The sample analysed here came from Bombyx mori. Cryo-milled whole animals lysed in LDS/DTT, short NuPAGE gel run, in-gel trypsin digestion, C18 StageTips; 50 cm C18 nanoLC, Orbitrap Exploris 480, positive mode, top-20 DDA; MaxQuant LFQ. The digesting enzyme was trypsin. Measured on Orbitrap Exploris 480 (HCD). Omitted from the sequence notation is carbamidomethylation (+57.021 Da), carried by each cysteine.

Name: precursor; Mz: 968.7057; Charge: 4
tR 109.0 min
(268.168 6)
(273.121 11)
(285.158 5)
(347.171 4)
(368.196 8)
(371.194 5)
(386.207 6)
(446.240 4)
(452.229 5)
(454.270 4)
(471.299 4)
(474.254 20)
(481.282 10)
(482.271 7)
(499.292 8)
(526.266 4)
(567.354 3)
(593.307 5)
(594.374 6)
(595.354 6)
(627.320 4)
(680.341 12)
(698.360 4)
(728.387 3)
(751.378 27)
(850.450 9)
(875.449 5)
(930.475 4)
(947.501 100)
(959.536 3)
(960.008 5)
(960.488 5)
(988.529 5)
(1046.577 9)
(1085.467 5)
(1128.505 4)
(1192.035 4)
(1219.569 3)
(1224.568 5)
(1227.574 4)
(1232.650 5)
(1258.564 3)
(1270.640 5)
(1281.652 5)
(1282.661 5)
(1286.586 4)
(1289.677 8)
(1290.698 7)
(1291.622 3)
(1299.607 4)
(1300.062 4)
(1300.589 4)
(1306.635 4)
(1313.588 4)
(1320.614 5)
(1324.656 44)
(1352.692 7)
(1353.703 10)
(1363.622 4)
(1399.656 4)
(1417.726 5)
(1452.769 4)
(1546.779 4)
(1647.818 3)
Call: SIGNTAGMTSNHEWAGIISCHTEQGWVPVASFVDGR 0.90
Mass error: +2.4 ppm
Intensity explained: 51%
Bonds covered: 14 of 35
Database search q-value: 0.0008
From protein: Serine protease nudel (692672, A0A8R2C6P3)
Location: 1663-1698
Taxon: Bombyx mori
Observed mass: 3870.794 Da
Identified fragments: 347.17 -> y3; 446.24 -> y4; 593.31 -> y5; 680.34 -> y6; 751.38 -> y7; 850.45 -> y8; 947.50 -> y9; 474.25 -> y9++; 1046.58 -> y10; 1232.65 -> y11; 1289.68 -> y12; 1417.73 -> y13; 1546.78 -> y14; 1647.82 -> y15; 1224.57 -> y34+++; 930.48 -> y9-NH3; 526.27 -> b6-H2O; 268.17 -> internal PVA; 273.12 -> internal GNT; 285.16 -> internal IGN; 386.21 -> internal IGNT